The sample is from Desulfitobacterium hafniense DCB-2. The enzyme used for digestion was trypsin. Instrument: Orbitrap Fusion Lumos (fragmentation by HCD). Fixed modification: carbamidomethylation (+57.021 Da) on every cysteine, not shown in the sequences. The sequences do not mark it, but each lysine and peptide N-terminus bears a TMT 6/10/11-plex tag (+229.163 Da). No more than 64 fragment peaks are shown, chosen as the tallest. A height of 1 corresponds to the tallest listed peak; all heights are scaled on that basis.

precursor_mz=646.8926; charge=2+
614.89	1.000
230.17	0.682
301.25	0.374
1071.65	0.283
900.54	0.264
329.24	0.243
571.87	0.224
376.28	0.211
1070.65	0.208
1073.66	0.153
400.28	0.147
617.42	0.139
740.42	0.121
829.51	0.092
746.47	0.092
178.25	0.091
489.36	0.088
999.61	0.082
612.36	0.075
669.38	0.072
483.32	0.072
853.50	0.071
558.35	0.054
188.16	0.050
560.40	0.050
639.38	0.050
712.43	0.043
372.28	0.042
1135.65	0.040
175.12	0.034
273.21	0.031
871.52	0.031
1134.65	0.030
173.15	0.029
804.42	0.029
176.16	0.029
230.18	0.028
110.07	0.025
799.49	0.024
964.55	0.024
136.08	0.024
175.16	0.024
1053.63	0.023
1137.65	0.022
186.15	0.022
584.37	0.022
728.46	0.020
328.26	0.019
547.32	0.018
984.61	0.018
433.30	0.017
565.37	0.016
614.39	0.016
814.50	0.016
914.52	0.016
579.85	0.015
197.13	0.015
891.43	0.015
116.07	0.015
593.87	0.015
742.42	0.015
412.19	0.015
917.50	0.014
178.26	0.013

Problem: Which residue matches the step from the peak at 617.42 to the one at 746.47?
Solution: They sit 129.05 apart, and that matches glutamate (E) (residue mass 129.04).

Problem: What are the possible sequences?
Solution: VAM[+15.9949]EGALK [99%]

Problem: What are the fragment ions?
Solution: intact tag (230.17), a1 (301.25), b1 (329.24), a2 (372.28), y1 (376.28), b2 (400.28), b3-CH4SO (483.32), y2 (489.36), b3 (547.32), y3 (560.40), b4-CH4SO (612.36), parent-CH4SO(2+) (614.89), y4 (617.42), b5-CH4SO (669.38), y5-H2O (728.46), b6-CH4SO (740.42), y5 (746.47), b6 (804.42), y6-CH4SO (829.51), b7-CH4SO (853.50), y7-CH4SO (900.54), b7 (917.50), y7 (964.55)

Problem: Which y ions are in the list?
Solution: y1, y2, y3, y4, y5 and y7.

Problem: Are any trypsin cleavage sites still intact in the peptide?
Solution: Zero missed sites.

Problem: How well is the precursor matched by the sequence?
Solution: The m/z should be 646.8861 in theory, so the error is +10.1 ppm.